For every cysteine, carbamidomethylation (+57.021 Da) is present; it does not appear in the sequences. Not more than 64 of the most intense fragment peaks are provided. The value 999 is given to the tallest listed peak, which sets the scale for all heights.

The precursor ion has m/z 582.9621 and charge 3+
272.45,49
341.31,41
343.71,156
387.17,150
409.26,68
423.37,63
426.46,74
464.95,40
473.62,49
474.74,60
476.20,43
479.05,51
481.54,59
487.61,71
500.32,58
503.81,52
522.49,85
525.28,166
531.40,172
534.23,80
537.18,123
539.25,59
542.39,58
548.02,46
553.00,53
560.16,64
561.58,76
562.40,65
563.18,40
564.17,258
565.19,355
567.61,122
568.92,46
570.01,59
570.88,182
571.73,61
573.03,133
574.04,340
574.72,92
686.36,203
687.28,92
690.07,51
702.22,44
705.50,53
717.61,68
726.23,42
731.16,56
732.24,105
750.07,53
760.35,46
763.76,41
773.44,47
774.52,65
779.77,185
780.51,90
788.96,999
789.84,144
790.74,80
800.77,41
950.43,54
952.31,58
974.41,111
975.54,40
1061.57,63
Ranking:
  GINFHFEESPLSIEK, probability 99%
Modifications: none | Formula: C80H119N19O25 | Intensity explained: 42% | Bond coverage: 7 of 14 | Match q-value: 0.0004 | From protein: Glutathione reductase (KP509_03G088400, A0A8T2V5W3) | Location: 307-321 | Protein's organism: Ceratopteris richardii | Measured neutral mass: 1745.864 Da | Residues the ladder does not order: F4-E7, P10-L11, S12-K15
Annotated peaks: {"y6^2": 343.71, "y7^2": 387.17, "b7^2": 423.37, "y4": 476.20, "b9-H2O^2": 522.49, "b9^2": 531.40, "y14^3": 564.17, "b10-H2O^2": 570.88, "y6": 686.36, "y6 M+1": 687.28, "y12^2": 732.24, "y7": 773.44, "y13^2": 788.96, "b8": 974.41, "b8 M+1": 975.54, "b9": 1061.57}

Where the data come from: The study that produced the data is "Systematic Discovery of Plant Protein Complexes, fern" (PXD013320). The specimen is from Ceratopteris richardii. Protease for the digest: trypsin. Acquisition instrument: Orbitrap Fusion. MS2 resolution: low (0.5 m/z tolerance).